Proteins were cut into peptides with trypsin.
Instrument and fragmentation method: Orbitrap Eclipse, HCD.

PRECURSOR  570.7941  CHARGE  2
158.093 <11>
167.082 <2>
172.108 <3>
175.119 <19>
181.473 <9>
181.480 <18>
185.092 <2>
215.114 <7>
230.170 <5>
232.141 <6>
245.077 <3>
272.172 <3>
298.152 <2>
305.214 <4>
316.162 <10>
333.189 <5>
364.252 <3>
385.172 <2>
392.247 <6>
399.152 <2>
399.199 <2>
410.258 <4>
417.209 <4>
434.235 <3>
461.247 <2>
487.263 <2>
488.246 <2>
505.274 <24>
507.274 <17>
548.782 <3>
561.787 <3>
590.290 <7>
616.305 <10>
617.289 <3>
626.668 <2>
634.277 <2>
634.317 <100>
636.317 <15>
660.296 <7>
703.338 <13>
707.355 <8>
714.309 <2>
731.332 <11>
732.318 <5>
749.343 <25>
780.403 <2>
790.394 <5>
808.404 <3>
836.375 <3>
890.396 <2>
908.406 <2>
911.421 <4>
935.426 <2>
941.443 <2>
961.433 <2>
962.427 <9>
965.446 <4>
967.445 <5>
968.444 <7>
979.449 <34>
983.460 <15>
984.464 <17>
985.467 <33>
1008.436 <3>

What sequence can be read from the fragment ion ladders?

The precursor at m/z 570.7941, charge 2+, has a neutral mass of 1139.574 Da.

Reading the y ions from the C-terminus, with water plus a proton (19.018) as the start:
y1 175.119: +156.101 = R
y2 232.141: +57.022 = G
y3 333.189: +101.048 = T
y4 434.235: +101.046 = T
y5 505.274: +71.039 = A
y6 634.317: +129.043 = E
y7 749.343: +115.026 = a mass that would fit D
Subtract the last y ion from the whole peptide (MH+): 391.24 = S with the terminal +304.21

Reading from the N-terminal end, the b series starts at a proton (1.007):
b1 392.247: +391.240 = S with the terminal +304.21
b2 507.274: +115.027 = a mass that would fit D
b3 636.317: +129.043 = E
b4 707.355: +71.038 = A
b5 808.404: +101.049 = T
Gap between the last b ion and the whole peptide (MH+, less water): 314.17 = an open gap

Putting the steps together: [TMTpro]-S[115.027]EATTGR. This is not a full sequence.

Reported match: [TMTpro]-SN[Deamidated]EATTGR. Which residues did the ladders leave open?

The gap of 115.027 is N[Deamidated], calculated 115.027.
Total: 1139.574 Da calculated, 1139.574 Da from the precursor.

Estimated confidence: secure
Fragment ions: {"175.119": "y1", "232.141": "y2", "333.189": "y3", "434.235": "y4", "505.274": "y5", "634.317": "y6", "749.343": "y7", "392.247": "b1", "507.274": "b2", "636.317": "b3", "707.355": "b4", "808.404": "b5", "158.093": "y1-NH3", "215.114": "y2-NH3", "316.162": "y3-NH3", "417.209": "y4-NH3", "487.263": "y5-H2O", "488.246": "y5-NH3", "616.305": "y6-H2O", "617.289": "y6-NH3", "731.332": "y7-H2O", "732.318": "y7-NH3", "790.394": "b5-H2O", "364.252": "a1", "780.403": "a5", "561.787": "precursor-H2O++", "245.077": "N[Deamidated]E internal", "305.214": "whole tag"}